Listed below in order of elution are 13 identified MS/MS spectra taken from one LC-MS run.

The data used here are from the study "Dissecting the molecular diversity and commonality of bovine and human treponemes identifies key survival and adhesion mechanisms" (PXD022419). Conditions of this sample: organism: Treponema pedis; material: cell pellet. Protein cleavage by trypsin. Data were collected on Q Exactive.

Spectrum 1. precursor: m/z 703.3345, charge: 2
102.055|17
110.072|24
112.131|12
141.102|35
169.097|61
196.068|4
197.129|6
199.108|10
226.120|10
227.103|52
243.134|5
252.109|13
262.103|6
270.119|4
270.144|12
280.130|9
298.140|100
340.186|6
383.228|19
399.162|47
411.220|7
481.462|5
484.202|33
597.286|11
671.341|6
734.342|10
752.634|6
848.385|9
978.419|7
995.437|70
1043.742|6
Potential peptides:
* APEIPQEEIHNE: highly likely, 90%
Fragment ions: 102.055 immonium E; 110.072 immonium H; 141.102 a2; 169.097 b2; 199.108 PE-CO internal; 226.120 PQ internal; 227.103 PE internal; 243.134 EI internal; 252.109 HN internal; 262.103 y2; 270.144 a3; 280.130 b3-H2O; 298.140 b3; 340.186 PEI internal; 383.228 a4; 399.162 y3; 411.220 b4; 484.202 PQEE internal; 597.286 PQEEI internal; 734.342 PQEEIH internal; 978.419 y8-NH3; 995.437 y8

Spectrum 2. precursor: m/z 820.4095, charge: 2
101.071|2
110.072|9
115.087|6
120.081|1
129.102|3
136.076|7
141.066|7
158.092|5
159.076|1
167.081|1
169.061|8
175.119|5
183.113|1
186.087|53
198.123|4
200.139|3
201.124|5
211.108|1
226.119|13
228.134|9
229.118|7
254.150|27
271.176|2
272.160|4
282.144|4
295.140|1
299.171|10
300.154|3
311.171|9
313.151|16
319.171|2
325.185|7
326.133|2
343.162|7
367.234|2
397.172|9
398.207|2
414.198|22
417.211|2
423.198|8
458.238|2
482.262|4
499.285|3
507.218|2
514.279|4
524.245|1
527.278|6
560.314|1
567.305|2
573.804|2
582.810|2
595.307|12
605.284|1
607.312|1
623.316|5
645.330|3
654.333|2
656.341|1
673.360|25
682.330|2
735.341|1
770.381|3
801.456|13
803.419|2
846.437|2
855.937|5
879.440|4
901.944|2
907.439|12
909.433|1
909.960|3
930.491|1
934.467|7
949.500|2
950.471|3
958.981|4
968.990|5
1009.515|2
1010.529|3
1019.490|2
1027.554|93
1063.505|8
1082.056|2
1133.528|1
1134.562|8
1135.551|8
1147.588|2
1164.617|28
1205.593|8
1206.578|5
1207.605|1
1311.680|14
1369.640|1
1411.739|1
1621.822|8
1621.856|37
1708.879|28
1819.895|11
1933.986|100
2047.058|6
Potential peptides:
* ASLYAAENPYSLNAR: highly likely, 90%
Fragment ions: 136.076 immonium Y; 141.066 b2-H2O; 158.092 y1-NH3; 159.076 b2; 175.119 y1; 254.150 b3-H2O; 272.160 b3; 417.211 b4-H2O; 560.314 y5; 934.467 y8; 1063.505 y9; 1134.562 y10; 1205.593 y11

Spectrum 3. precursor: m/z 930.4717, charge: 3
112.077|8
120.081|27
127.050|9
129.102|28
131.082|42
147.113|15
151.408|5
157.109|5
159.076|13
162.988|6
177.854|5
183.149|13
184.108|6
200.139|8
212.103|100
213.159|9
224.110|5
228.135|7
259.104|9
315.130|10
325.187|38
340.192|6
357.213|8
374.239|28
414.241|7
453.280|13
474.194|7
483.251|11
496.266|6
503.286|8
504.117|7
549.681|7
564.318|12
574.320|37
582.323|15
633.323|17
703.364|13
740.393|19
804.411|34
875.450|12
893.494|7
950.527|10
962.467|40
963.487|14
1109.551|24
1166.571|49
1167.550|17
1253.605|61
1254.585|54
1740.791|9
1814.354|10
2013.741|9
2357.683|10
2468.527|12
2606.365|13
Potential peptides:
* SAPNIKEPITGGSGNISGFSATEAENLK: almost certain, 99%
Fragment ions: 120.081 immonium F; 129.102 y1-H2O; 131.082 a2; 147.113 y1; 159.076 b2; 184.108 PN-CO internal; 212.103 PN internal; 228.135 a3; 259.104 SGN internal; 315.130 AEN internal; 325.187 PNI internal; 357.213 y3-NH3; 374.239 y3; 453.280 PNIK internal; 483.251 b5; 503.286 y4; 574.320 y5; 582.323 PNIKE internal; 703.364 y6; 740.393 b7; 804.411 y7; 875.450 y8; 950.527 b9; 962.467 y9; 1109.551 y10; 1166.571 y11; 1253.605 y12

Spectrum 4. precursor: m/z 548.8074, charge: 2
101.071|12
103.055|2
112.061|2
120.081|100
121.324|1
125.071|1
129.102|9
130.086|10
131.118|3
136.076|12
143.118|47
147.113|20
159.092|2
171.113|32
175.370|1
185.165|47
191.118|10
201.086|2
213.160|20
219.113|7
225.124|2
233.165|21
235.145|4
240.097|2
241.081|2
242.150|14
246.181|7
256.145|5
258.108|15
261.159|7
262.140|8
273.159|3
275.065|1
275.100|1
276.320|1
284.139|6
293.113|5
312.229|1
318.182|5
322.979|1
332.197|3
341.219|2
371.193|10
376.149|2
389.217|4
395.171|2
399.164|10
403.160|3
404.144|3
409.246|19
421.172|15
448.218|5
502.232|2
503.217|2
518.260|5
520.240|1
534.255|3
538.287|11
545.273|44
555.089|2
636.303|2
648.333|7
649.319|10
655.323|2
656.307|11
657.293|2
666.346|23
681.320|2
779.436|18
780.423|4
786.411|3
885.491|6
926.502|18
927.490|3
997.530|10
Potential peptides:
* VAFLQEYVK: almost certain, 99%
Fragment ions: 101.071 immonium Q; 120.081 immonium F; 129.102 y1-H2O; 130.086 y1-NH3; 136.076 immonium Y; 143.118 a2; 147.113 y1; 171.113 b2; 191.118 AF-CO internal; 219.113 AF internal; 233.165 FL-CO internal; 240.097 QE-H2O internal; 242.150 LQ internal; 246.181 y2; 258.108 QE internal; 261.159 FL internal; 293.113 EY internal; 318.182 b3; 332.197 AFL internal; 371.193 LQE internal; 389.217 FLQ internal; 403.160 QEY-H2O internal; 409.246 y3; 421.172 QEY internal; 518.260 FLQE internal; 520.240 QEYV internal; 534.255 LQEY internal; 538.287 y4; 648.333 y5-H2O; 649.319 y5-NH3; 666.346 y5; 779.436 y6; 926.502 y7; 997.530 y8
Likely interfering peptide: LVVIQPWDK [z=2] - 213.160 b2; 262.140 y2; 312.229 b3; 448.218 y3; 545.273 y4; 786.411 y6

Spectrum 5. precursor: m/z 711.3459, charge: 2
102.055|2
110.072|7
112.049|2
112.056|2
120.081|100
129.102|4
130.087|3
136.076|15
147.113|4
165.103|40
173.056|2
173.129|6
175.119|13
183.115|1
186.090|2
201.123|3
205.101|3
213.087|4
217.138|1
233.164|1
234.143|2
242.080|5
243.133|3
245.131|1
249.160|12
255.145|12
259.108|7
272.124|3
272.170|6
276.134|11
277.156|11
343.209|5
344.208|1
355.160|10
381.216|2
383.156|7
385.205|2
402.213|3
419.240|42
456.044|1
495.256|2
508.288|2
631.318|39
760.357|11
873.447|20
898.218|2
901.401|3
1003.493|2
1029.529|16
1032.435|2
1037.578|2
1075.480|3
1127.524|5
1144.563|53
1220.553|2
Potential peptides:
* LYLMSTSMNFSK: almost certain, 99%
Fragment ions: 120.081 immonium F; 129.102 y1-H2O; 130.087 y1-NH3; 136.076 immonium Y; 147.113 y1; 234.143 y2; 249.160 a2; 277.156 b2; 381.216 y3; 495.256 y4; 901.401 y8; 1032.435 y9; 1127.524 y10-H2O

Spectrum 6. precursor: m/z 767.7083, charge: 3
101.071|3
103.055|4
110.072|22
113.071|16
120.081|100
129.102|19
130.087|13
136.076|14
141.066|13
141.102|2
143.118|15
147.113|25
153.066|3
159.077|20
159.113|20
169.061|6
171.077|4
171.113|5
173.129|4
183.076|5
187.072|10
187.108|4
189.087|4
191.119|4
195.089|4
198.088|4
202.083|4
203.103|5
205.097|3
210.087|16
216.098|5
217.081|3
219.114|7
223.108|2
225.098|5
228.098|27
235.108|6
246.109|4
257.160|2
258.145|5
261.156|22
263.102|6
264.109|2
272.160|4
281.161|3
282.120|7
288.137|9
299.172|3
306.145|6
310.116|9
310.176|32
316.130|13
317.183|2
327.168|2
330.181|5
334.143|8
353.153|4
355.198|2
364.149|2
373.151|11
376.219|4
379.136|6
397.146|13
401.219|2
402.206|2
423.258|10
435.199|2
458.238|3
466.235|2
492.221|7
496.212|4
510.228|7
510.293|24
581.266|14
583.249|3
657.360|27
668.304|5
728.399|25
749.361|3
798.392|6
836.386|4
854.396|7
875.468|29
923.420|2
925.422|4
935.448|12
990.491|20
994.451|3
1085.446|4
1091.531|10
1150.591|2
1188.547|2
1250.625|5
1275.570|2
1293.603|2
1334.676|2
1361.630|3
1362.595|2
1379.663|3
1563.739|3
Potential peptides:
* EGFGIETGLM(+15.99)TTIHSYTATQK: highly likely, 90%
Fragment ions: 101.071 immonium Q; 110.072 immonium H; 120.081 immonium F; 129.102 y1-H2O; 130.087 y1-NH3; 136.076 immonium Y; 147.113 y1; 159.077 a2; 169.061 b2-H2O; 187.072 b2; 257.160 y2-H2O; 258.145 y2-NH3; 272.160 TGL internal; 306.145 a3; 316.130 b3-H2O; 334.143 b3; 373.151 b4-H2O; 376.219 y3; 798.392 y7; 935.448 y8; 1250.625 y11; 1379.663 y12-H2O

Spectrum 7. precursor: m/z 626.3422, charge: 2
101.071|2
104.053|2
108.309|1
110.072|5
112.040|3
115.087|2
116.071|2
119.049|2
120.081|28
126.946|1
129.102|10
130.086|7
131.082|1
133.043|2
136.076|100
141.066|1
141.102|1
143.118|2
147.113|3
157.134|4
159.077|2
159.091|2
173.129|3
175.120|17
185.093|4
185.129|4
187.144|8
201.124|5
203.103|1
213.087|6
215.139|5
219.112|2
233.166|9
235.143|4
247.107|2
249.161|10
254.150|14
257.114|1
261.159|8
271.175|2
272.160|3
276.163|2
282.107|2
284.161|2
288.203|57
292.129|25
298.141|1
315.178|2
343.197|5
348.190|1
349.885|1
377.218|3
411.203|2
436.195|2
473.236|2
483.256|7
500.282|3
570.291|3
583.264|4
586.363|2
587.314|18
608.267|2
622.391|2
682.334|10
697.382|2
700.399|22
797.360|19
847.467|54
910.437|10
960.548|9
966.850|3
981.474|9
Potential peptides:
* AGYIFISPDIR: almost certain, 99%
Fragment ions: 101.071 a2; 120.081 immonium F; 136.076 immonium Y; 173.129 IS-CO internal; 175.120 y1; 185.093 SP internal; 201.124 IS internal; 213.087 PD internal; 233.166 IF-CO internal; 261.159 IF internal; 271.175 y2-NH3; 288.203 y2; 292.129 b3; 348.190 FIS internal; 483.256 y4-NH3; 500.282 y4; 570.291 y5-NH3; 587.314 y5; 700.399 y6; 847.467 y7; 960.548 y8
Likely interfering peptide: ASLALDVFC(+57.02)TR [z=2] - 159.077 b2; 272.160 b3; 343.197 b4; 436.195 y3; 583.264 y4; 682.334 y5; 797.360 y6

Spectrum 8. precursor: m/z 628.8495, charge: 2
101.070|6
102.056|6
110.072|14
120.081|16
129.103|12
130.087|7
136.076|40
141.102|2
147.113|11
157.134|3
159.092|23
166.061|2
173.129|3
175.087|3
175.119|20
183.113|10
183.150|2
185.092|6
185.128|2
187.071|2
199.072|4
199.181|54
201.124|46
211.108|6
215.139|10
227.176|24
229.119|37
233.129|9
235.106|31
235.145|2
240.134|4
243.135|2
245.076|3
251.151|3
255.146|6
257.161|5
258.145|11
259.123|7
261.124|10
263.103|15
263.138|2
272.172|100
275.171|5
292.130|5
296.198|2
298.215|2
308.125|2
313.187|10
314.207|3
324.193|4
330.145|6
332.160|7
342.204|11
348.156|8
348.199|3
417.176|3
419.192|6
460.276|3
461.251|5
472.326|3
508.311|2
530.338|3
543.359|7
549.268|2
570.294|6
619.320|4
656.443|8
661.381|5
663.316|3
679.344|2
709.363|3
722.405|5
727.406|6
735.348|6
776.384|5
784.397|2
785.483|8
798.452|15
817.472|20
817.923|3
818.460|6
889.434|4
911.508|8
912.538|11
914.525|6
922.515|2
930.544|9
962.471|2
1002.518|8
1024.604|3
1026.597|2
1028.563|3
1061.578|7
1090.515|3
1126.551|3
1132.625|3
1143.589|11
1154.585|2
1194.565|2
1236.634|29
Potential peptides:
* IDNEELAALLR: almost certain, 99%
Fragment ions: 102.056 immonium E; 175.119 y1; 201.124 a2; 211.108 b2-H2O; 229.119 b2; 472.326 y4; 543.359 y5; 656.443 y6; 785.483 y7; 914.525 y8; 1028.563 y9; 1143.589 y10
Likely interfering peptide: LLSPYAPHLGEELWQK [z=3] - 147.113 y1; 227.176 b2; 275.171 y2; 314.207 b3; 461.251 y3; 889.434 y7; 1002.518 y8; 1236.634 y10

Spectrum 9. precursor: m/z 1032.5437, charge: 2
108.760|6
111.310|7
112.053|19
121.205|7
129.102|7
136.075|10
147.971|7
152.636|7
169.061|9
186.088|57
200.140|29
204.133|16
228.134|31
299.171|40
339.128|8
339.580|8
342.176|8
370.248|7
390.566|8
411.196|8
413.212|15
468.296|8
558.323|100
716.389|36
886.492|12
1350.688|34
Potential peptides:
* ANLNISTPGFYGISAPSGLGK: highly likely, 90%
Fragment ions: 129.102 y1-H2O; 136.075 immonium Y; 169.061 b2-NH3; 186.088 b2; 200.140 NL-CO internal; 204.133 y2; 228.134 NL internal; 299.171 b3; 342.176 NLN internal; 413.212 b4; 558.323 y6; 716.389 y8; 886.492 y10; 1350.688 y14

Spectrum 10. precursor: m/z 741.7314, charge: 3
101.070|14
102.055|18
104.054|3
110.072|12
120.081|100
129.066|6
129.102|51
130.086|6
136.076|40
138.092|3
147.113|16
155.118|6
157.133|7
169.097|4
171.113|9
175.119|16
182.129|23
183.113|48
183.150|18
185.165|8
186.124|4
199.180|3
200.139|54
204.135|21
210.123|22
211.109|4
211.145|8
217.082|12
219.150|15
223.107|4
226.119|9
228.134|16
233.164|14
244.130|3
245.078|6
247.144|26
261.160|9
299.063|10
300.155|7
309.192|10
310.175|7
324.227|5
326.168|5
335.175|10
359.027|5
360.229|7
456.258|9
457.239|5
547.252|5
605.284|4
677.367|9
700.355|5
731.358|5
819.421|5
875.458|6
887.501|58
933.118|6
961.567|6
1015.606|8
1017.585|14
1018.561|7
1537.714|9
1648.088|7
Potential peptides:
* QVVFLVDEYDKPLLQTMGK: highly likely, 90%
Fragment ions: 101.070 a1; 102.055 immonium E; 104.054 immonium M; 120.081 immonium F; 129.102 y1-H2O; 130.086 y1-NH3; 136.076 immonium Y; 147.113 y1; 183.150 PL-CO internal; 186.124 y2-H2O; 200.139 a2; 204.135 y2; 210.123 b2-H2O; 211.109 b2-NH3; 211.145 PL internal; 217.082 DE-CO internal; 219.150 VF-CO internal; 228.134 b2; 233.164 FL-CO internal; 244.130 DK internal; 245.078 DE internal; 247.144 VF internal; 261.160 FL internal; 309.192 b3-H2O; 310.175 b3-NH3; 324.227 PLL internal; 335.175 y3; 360.229 VFL internal; 456.258 b4-H2O; 547.252 y5-NH3; 677.367 y6; 875.458 y15++; 887.501 y8; 1015.606 y9

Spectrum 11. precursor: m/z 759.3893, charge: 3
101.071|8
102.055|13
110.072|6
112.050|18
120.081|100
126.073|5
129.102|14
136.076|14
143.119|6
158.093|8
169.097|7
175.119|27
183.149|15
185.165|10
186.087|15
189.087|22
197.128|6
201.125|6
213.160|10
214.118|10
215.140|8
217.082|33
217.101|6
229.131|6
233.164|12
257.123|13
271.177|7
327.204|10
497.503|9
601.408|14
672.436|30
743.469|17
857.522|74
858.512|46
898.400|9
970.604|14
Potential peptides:
* SEENKENQEAFINAASLLLR: highly likely, 90%
Fragment ions: 101.071 immonium Q; 102.055 immonium E; 120.081 immonium F; 158.093 y1-NH3; 175.119 y1; 186.087 NA internal; 189.087 a2; 201.125 SL internal; 217.082 b2; 257.123 NAA internal; 271.177 y2-NH3; 601.408 y5; 672.436 y6; 743.469 y7; 857.522 y8; 970.604 y9

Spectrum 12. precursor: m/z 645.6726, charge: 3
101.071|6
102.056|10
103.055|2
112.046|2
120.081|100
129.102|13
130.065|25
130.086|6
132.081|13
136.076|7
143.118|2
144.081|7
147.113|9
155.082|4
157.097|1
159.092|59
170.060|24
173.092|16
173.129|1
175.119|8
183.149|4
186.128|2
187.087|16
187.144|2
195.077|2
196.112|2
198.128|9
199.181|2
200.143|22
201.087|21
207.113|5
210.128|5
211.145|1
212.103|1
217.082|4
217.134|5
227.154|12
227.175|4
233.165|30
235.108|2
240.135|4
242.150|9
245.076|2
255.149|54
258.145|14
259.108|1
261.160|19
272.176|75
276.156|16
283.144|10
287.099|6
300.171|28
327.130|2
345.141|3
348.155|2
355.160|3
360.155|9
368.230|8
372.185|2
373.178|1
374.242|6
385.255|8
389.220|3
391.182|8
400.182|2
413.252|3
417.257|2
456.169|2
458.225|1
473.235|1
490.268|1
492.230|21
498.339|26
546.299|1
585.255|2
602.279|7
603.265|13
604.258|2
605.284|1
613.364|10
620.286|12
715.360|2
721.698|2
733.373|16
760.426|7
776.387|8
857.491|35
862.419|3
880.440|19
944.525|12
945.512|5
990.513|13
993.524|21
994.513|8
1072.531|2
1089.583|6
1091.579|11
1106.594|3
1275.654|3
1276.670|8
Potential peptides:
* FLGDNIWVTLTEENRK: almost certain, 99%
Fragment ions: 102.056 immonium E; 120.081 immonium F; 129.102 y1-H2O; 130.086 y1-NH3; 147.113 y1; 159.092 immonium W; 233.165 a2; 261.160 b2; 287.099 GDN internal; 300.171 b3-H2O; 400.182 LGDN internal; 417.257 y3; 546.299 y4; 776.387 y6; 990.513 y8; 1089.583 y9; 1275.654 y10

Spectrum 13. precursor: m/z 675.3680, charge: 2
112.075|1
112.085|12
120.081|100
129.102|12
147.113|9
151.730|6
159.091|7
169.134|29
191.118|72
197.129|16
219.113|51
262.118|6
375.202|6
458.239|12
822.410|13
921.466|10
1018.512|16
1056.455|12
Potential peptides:
* AFLPVFNLWDK: highly likely, 90%
Fragment ions: 120.081 immonium F; 129.102 y1-H2O; 147.113 y1; 159.091 immonium W; 169.134 PV-CO internal; 191.118 a2; 197.129 PV internal; 219.113 b2; 262.118 FN internal; 375.202 FNL internal; 458.239 PVFN internal; 822.410 y6; 921.466 y7